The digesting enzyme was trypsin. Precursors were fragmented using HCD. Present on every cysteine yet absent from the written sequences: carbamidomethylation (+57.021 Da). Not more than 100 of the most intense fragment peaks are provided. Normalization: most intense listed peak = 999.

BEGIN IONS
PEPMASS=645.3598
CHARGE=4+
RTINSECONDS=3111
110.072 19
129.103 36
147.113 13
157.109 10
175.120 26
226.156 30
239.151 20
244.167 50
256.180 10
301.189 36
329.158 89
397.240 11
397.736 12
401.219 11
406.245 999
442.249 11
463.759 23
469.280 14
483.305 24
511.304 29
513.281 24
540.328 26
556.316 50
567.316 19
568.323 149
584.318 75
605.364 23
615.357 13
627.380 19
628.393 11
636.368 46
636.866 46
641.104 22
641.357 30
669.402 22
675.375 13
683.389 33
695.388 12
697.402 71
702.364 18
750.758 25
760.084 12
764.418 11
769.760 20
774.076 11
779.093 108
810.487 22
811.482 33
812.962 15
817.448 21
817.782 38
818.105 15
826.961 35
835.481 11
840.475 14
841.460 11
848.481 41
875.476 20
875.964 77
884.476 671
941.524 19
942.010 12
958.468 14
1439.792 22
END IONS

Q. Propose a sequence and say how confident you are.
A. RGDLAALLSGVRQVSEDVRSPAGPK (firm)

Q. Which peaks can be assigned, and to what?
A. 406.245: y8(2+), 884.476: b17(2+), 779.093: b23(3+), 329.158: b3, 875.964: b17-NH3(2+), 584.318: b6, 697.402: b7, 244.167: y2, 556.316: y6, 301.189: y3, 129.103: y1-H2O, 826.961: b16(2+), 811.482: y8, 641.357: parent-NH3(4+) iso1, 226.156: y2-H2O, 750.758: y22(3+), 513.281: b5, 483.305: internal-VRQV, 605.364: b12(2+), 463.759: y9(2+), 810.487: b8, 641.104: parent-NH3(4+), 875.476: b17-H2O(2+), 941.524: y18(2+), 469.280: y5, 147.113: y1, 397.736: y8-NH3(2+), 695.388: y7-NH3, 760.084: b22(3+), 841.460: y16(2+), 397.240: y8-H2O(2+), 256.180: internal-VR

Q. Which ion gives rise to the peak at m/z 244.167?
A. m/z 244.167 is labelled y2, which refers to the last 2 residues (PK), charge 1+.